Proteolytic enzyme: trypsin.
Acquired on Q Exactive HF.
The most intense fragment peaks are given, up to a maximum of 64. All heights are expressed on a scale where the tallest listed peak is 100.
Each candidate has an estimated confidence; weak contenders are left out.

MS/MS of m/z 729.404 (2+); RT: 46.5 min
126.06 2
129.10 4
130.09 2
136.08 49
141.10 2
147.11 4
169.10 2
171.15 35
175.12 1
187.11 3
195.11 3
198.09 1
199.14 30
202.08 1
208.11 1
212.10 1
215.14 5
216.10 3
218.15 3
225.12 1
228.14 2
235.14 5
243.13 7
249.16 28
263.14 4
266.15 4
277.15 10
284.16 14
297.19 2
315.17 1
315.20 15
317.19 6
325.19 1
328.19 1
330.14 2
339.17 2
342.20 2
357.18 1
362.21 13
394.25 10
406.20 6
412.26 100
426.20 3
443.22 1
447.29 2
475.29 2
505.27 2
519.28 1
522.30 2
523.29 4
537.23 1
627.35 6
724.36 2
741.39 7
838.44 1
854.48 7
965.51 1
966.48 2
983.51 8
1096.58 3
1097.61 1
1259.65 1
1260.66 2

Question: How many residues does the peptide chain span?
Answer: Residues: 13.

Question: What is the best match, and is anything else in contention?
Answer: VVYIELNSQPPAK
Confidence: 99%

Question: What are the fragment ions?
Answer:
412.26  y4
136.08  immonium Y
171.15  a2
199.14  b2
249.16  int(YI-CO)
315.20  y3
362.21  b3
277.15  int(YI)
394.25  y4-H2O
983.51  y9
854.48  y8
243.13  int(IE)
741.39  y7
406.20  int(YIE)
627.35  y6
215.14  int(IE-CO)
235.14  int(VY-CO)
263.14  int(VY)
523.29  y5-NH3
266.15  int(PPA)
147.11  y1
129.10  y1-H2O
218.15  y2
195.11  int(PP)
216.10  int(SQ)
228.14  int(LN)
505.27  int(VYIE)
297.19  y3-H2O
339.17  int(ELN-H2O)
724.36  y7-NH3
169.10  int(PA)
330.14  int(NSQ)
1260.66  y11 isotope
447.29  a4
475.29  b4
141.10  int(PA-CO)
130.09  y1-NH3
443.22  int(LNSQ)
357.18  int(ELN)
202.08  int(NS)
225.12  int(IE-H2O)
1259.65  y11
315.17  int(LNS)
519.28  int(YIEL)
965.51  y9-H2O
198.09  int(SQ-H2O)

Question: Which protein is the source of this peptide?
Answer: Uncharacterized protein (FOB60_004631, A0A8X7NKM2, Candida parapsilosis), residues 67 to 79 (shared; other genes: 1).

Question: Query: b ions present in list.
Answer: b2, b3 and b4.

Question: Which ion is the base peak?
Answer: The peak at m/z 412.26 is y4: the last 4 residues (PPAK), charge 1+.